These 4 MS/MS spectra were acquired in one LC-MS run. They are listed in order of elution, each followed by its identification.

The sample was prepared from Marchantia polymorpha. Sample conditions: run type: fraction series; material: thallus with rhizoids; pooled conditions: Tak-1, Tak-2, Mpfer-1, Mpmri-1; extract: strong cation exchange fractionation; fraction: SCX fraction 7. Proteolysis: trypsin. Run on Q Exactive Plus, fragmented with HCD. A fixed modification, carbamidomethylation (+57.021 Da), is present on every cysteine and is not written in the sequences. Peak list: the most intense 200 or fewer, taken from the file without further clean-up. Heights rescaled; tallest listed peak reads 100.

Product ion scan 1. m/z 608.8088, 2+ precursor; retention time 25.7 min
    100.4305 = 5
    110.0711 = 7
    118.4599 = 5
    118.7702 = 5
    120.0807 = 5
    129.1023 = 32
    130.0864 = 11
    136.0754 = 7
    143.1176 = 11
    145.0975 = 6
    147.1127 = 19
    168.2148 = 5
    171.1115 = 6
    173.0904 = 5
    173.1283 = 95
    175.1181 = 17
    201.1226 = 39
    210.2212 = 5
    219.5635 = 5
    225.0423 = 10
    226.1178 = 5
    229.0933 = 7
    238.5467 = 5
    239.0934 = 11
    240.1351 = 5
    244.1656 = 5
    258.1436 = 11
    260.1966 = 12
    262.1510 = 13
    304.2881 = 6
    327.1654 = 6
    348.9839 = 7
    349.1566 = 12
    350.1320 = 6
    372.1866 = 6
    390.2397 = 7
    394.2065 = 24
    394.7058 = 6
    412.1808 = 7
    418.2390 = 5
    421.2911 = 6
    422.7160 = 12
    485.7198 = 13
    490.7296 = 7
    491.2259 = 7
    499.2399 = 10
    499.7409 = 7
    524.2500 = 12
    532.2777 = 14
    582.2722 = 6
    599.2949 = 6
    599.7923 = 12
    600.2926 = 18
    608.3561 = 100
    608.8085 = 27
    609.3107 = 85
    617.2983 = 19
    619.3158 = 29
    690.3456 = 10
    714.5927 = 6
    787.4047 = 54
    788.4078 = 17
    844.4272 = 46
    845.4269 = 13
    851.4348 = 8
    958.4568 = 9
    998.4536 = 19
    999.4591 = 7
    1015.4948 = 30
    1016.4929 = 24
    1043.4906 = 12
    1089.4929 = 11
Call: SLGNGPASNGVSR picked at isotope +1 - very high, 99%
Ion assignments:
mz,ion
143.1176,internal LG-CO
171.1115,internal LG
173.1283,a2
175.1181,y1
201.1226,b2
226.1178,internal GPA
229.0933,internal GNG
240.1351,b3-H2O
258.1436,b3
262.1510,y2
372.1866,b4
394.2065,y8^2
394.7058,y8^2 13C
412.1808,b5-NH3
418.2390,y4
422.7160,y9^2
499.2399,y11-H2O^2
499.7409,y11-H2O^2 13C
532.2777,y5
599.2949,precursor-H2O^2
599.7923,precursor-NH3^2
600.2926,precursor-NH3^2 13C
619.3158,y6
690.3456,y7
787.4047,y8
788.4078,y8 13C
844.4272,y9
845.4269,y9 13C
958.4568,y10
998.4536,y11-NH3
999.4591,y11-NH3 13C
1015.4948,y11
1016.4929,y11 13C

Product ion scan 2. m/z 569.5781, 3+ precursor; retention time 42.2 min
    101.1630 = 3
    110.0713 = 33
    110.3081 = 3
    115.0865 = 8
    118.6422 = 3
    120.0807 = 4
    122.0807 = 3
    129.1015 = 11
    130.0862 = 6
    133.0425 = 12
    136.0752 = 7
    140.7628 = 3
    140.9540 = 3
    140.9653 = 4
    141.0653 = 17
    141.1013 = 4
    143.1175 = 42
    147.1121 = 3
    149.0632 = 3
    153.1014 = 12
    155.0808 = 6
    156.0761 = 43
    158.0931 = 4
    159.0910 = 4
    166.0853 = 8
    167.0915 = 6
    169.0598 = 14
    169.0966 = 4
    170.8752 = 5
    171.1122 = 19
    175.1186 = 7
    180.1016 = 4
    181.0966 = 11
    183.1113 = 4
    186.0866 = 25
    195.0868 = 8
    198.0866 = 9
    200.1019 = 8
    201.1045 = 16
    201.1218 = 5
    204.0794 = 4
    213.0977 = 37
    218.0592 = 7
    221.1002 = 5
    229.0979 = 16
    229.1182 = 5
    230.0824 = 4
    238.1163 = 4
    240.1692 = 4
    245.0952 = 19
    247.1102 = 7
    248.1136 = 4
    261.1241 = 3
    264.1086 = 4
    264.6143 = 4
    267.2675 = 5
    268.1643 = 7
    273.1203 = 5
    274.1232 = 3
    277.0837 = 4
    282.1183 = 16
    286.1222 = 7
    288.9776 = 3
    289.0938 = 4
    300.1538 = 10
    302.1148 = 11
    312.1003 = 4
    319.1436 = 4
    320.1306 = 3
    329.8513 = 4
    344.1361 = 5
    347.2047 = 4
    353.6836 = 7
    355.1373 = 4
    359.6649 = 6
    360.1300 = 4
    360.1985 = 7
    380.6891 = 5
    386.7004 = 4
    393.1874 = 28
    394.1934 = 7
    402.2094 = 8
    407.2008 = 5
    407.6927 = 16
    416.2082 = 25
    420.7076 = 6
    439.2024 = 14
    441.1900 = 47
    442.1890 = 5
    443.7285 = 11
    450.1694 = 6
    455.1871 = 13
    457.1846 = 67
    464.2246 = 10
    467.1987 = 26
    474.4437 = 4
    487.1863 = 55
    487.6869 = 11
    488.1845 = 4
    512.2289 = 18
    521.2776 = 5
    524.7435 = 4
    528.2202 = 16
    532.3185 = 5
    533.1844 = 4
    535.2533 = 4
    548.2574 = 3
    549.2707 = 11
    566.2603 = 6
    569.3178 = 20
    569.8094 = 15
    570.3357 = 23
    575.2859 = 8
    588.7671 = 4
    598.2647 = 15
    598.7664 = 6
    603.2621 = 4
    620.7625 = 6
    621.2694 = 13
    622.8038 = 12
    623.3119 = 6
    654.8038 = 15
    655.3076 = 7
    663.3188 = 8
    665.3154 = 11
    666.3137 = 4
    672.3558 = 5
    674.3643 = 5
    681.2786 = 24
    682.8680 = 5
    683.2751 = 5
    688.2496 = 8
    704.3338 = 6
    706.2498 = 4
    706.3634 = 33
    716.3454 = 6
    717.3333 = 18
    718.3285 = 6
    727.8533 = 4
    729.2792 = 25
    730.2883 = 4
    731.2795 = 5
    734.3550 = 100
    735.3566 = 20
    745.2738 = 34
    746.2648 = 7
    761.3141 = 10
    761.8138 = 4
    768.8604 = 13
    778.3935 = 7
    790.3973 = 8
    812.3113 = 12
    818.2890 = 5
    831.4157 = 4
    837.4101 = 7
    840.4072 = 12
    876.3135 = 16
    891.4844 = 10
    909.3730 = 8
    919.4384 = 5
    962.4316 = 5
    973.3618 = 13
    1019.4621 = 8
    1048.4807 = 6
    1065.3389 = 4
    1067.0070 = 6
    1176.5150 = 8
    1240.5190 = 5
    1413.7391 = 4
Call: ANSGHPGLPMGCAPM(+15.99)GH - high, 90%
Ion assignments:
mz,ion
110.0713,imm. H
133.0425,imm. C(cam)
141.1013,internal AP-CO
143.1175,internal GL-CO
155.0808,internal PG
156.0761,y1
158.0931,a2
169.0598,b2-NH3
169.0966,internal AP
171.1122,internal GL
186.0866,b2
195.0868,y2-H2O
213.0977,y2
218.0592,internal GC
229.0979,y4^2
245.0952,internal PM(+15.99)
264.1086,internal SGH-H2O
264.6143,y5^2
268.1643,internal PGL
273.1203,b3
282.1183,internal SGH
286.1222,internal PMG
289.0938,internal GCA
302.1148,internal PM(+15.99)G
360.1300,y3
393.1874,y4-CH4SO
394.1934,y4-CH4SO 13C
407.2008,b9-H2O^2
407.6927,b9-NH3^2
416.2082,b9^2
439.2024,a5
450.1694,b5-NH3
455.1871,y9-CH4SO^2
457.1846,y4
464.2246,y5-CH4SO
467.1987,b5
487.1863,y9^2
487.6869,y9^2 13C
488.1845,y9^2 13C2
528.2202,y5
588.7671,y12-CH4SO^2
603.2621,b7-H2O
620.7625,y12^2
621.2694,b7
681.2786,y7-CH4SO
688.2496,y6
706.3634,a8
716.3454,b8-H2O
717.3333,b8-NH3
734.3550,b8
735.3566,b8 13C
745.2738,y7
761.3141,y15^2
761.8138,y15^2 13C
812.3113,y8-CH4SO
831.4157,b9
876.3135,y8
909.3730,y9-CH4SO
973.3618,y9
1019.4621,b11
1240.5190,y12

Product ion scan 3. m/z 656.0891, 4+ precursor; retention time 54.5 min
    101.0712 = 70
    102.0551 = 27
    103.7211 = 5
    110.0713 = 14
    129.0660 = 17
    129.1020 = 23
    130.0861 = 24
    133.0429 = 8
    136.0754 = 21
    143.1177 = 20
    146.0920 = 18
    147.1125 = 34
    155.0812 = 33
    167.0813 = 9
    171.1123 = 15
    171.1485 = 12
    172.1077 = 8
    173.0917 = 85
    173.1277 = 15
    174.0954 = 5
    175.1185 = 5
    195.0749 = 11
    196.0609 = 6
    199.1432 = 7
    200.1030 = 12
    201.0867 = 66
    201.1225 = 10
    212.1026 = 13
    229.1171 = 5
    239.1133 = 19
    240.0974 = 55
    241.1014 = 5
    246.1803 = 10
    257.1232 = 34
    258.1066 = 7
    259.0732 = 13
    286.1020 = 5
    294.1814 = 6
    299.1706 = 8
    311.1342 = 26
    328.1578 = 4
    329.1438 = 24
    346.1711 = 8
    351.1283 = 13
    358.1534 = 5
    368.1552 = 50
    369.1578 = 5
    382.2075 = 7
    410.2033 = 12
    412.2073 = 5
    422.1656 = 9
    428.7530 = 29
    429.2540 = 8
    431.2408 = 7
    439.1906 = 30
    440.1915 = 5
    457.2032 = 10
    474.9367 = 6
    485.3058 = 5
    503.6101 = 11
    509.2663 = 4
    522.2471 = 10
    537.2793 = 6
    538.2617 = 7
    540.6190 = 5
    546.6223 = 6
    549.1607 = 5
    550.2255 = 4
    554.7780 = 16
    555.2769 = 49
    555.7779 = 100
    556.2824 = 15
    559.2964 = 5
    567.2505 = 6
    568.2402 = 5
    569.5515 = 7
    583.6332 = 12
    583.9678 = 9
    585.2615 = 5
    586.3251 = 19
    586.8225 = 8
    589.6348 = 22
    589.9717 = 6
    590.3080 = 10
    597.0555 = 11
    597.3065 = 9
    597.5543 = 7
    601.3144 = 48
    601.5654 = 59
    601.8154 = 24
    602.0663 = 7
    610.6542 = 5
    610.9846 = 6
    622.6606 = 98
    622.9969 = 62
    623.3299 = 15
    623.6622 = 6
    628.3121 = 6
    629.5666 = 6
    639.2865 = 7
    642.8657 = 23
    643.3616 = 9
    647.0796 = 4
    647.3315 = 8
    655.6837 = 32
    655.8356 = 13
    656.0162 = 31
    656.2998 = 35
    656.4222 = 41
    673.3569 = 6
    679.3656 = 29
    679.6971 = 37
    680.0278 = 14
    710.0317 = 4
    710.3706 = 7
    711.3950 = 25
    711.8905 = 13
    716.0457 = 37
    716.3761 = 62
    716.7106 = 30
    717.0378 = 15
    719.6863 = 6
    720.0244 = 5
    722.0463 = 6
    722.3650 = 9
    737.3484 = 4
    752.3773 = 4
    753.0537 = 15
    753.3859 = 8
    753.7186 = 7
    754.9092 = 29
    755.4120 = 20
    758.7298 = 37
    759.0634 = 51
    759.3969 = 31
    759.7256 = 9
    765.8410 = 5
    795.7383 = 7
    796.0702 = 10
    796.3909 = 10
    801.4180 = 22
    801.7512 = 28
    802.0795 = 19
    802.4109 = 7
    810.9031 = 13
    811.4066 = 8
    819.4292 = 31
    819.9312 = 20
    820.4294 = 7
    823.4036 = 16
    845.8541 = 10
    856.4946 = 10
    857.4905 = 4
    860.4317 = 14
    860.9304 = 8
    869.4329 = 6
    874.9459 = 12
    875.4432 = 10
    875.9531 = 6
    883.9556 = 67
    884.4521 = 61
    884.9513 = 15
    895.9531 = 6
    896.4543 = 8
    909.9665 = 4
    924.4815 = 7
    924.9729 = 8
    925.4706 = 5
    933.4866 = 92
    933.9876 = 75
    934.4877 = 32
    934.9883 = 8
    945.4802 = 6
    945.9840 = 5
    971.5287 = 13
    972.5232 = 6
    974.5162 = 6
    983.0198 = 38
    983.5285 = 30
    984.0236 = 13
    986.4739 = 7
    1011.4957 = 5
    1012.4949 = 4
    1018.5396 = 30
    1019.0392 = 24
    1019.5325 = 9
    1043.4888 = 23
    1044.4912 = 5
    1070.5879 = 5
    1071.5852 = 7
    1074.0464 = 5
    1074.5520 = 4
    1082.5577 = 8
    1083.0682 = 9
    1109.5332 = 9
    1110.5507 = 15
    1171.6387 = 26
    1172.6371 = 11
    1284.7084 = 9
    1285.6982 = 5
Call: AEQQQAVVEESHLTVDTNRPAAVK picked at isotope +1 - very high, 99%
Ion assignments:
mz,ion
101.0712,imm. Q
102.0551,imm. E
110.0713,imm. H
129.1020,y1-H2O
130.0861,y1-NH3
143.1177,internal AV-CO
147.1125,y1
171.1123,internal AV
171.1485,internal VV-CO
172.1077,internal QA-CO
173.0917,a2
173.1277,internal TV-CO
174.0954,a2 13C
199.1432,internal VV
200.1030,internal QA
201.0867,b2
201.1225,internal TV
229.1171,internal VE
240.0974,internal EQ-H2O
241.1014,internal EQ-H2O 13C
246.1803,y2
257.1232,internal QQ
258.1066,internal EQ
299.1706,internal QAV
311.1342,b3-H2O
328.1578,internal QQA
329.1438,b3
428.7530,y8^2
429.2540,y8^2 13C
439.1906,b4-H2O
440.1915,b4-H2O 13C
457.2032,b4
485.3058,y5
503.6101,y14^3
546.6223,y15^3
567.2505,b5-H2O
568.2402,b5-NH3
585.2615,b5
586.3251,y11^2
586.8225,y11^2 13C
589.6348,y16^3
589.9717,y16^3 13C
590.3080,y16^3 13C2
622.6606,y17^3
622.9969,y17^3 13C
623.3299,y17^3 13C2
623.6622,y17^3 13C3
642.8657,y12^2
643.3616,y12^2 13C
655.8356,precursor^4
679.3656,y19^3
679.6971,y19^3 13C
680.0278,y19^3 13C2
711.3950,y13^2
711.8905,y13^2 13C
722.0463,y20^3
754.9092,y14^2
755.4120,y14^2 13C
819.4292,y15^2
819.9312,y15^2 13C
820.4294,y15^2 13C2
856.4946,y8
857.4905,y8 13C
874.9459,y16-H2O^2
875.4432,y16-H2O^2 13C
883.9556,y16^2
884.4521,y16^2 13C
884.9513,y16^2 13C2
924.4815,y17-H2O^2
933.4866,y17^2
933.9876,y17^2 13C
934.4877,y17^2 13C2
934.9883,y17^2 13C3
971.5287,y9
974.5162,y18-NH3^2
983.0198,y18^2
983.5285,y18^2 13C
984.0236,y18^2 13C2
1018.5396,y19^2
1019.0392,y19^2 13C
1019.5325,y19^2 13C2
1070.5879,y10
1071.5852,y10 13C
1074.0464,y20-NH3^2
1074.5520,y20-NH3^2 13C
1171.6387,y11
1172.6371,y11 13C

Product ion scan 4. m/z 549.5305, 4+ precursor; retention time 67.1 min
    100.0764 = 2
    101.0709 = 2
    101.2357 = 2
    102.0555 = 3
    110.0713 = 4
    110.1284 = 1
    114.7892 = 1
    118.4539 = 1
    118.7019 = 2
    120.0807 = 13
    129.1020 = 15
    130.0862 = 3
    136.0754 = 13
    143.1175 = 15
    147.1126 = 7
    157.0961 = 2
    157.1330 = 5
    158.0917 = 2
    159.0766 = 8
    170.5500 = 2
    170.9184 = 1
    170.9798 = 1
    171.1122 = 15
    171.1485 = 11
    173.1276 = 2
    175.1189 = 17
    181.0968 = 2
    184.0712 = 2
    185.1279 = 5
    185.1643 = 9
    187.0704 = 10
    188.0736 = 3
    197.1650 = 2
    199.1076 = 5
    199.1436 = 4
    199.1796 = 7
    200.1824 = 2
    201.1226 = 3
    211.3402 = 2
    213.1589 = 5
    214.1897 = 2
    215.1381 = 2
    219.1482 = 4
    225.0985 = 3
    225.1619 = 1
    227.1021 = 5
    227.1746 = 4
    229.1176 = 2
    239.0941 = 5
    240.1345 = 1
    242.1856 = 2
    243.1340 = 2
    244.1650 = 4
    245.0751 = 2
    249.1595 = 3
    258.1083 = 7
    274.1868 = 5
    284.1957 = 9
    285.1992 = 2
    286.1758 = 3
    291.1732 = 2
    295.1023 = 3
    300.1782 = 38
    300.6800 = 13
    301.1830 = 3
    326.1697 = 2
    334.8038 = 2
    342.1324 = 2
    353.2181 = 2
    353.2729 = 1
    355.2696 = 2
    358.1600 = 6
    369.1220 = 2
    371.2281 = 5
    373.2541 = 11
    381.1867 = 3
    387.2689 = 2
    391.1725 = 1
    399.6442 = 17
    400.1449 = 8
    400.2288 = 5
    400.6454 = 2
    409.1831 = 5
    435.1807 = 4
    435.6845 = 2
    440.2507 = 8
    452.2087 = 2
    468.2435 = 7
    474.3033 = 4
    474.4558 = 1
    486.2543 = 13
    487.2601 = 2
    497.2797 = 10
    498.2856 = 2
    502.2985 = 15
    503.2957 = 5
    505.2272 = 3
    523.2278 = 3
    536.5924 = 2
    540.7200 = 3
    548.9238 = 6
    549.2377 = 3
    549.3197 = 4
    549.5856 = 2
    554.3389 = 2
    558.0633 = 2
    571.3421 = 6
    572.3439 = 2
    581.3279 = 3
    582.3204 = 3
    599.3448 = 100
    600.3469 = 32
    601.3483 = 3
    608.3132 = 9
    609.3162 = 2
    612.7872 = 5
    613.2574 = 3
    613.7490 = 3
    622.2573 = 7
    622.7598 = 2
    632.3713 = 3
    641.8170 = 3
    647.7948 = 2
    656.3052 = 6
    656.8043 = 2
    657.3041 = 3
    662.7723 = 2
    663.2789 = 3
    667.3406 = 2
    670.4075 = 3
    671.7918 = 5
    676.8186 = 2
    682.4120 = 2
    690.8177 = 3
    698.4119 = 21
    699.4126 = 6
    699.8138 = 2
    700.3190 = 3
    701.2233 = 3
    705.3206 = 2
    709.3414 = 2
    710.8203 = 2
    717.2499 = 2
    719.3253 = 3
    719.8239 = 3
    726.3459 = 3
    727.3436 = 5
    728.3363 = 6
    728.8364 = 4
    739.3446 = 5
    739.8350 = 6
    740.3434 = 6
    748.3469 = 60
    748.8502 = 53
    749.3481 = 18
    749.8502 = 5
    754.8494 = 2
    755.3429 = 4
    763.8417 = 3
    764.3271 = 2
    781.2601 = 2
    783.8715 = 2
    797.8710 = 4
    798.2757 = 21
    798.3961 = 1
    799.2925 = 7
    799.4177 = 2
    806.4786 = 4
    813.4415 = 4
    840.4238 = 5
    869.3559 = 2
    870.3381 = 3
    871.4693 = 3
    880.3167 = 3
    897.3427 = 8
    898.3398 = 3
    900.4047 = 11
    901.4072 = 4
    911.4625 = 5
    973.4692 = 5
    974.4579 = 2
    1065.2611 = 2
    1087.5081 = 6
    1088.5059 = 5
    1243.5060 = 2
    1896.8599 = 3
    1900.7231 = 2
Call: KLEDIVPSSHNCDVPEVVR picked at isotope +2 - very high, 99%
Ion assignments:
mz,ion
102.0555,imm. E
110.0713,imm. H
158.0917,y1-NH3
171.1485,internal VV-CO
175.1189,y1
185.1643,internal IV-CO
199.1076,internal PE-CO
199.1436,internal VV
201.1226,internal DI-CO
213.1589,internal IV
214.1897,a2
215.1381,internal LE-CO
225.0985,internal SH
225.1619,b2-NH3
227.1021,internal PE
229.1176,internal DI
242.1856,b2
243.1340,internal LE
245.0751,internal ED
274.1868,y2
291.1732,b5-H2O^2
300.1782,b5^2
300.6800,b5^2 13C
301.1830,b5^2 13C2
326.1697,internal VPE
353.2181,b3-H2O
358.1600,internal LED
371.2281,b3
373.2541,y3
409.1831,internal PSSH
468.2435,b4-H2O
486.2543,b4
487.2601,b4 13C
502.2985,y4
523.2278,internal PSSHN
571.3421,a5
572.3439,a5 13C
581.3279,b5-H2O
582.3204,b5-NH3
599.3448,b5
600.3469,b5 13C
601.3483,b5 13C2
612.7872,y10^2
647.7948,y11-NH3^2
656.3052,y11^2
656.8043,y11^2 13C
657.3041,y11^2 13C2
670.4075,a6
690.8177,y12-H2O^2
698.4119,b6
699.4126,b6 13C
699.8138,y12^2
700.3190,y12^2 13C
739.3446,b13-H2O^2
739.8350,b13-NH3^2
740.3434,b13-NH3^2 13C
748.3469,b13^2
748.8502,b13^2 13C
749.3481,b13^2 13C2
749.8502,b13^2 13C3
797.8710,b14^2
813.4415,y7
973.4692,y8
1087.5081,y9
1088.5059,y9 13C